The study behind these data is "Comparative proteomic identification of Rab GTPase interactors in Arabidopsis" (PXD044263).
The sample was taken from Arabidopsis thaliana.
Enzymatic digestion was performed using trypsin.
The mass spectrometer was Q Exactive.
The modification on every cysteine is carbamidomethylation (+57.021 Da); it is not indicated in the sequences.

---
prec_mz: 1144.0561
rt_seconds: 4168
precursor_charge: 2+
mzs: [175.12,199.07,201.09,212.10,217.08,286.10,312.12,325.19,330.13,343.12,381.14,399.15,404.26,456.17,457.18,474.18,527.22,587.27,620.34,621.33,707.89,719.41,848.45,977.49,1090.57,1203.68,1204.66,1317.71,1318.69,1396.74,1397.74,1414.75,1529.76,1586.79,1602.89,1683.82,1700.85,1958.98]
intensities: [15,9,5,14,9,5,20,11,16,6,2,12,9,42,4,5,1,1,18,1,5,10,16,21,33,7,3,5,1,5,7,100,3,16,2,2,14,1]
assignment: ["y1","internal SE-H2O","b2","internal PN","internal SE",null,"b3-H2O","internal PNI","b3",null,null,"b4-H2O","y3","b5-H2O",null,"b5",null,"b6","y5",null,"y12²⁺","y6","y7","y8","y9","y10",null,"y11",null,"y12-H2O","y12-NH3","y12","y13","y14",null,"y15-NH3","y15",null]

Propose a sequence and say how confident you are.
[+42.0106]-ASESGLNGDPNILEEVSETKR (confidence 99%)

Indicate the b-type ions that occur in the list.
b2, b3, b5 and b6.

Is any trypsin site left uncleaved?
Cleavage was missed after K20, for a total of 1.

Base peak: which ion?
At m/z 1414.75: y12, corresponding to the last 12 residues (PNILEEVSETKR), charge 1+.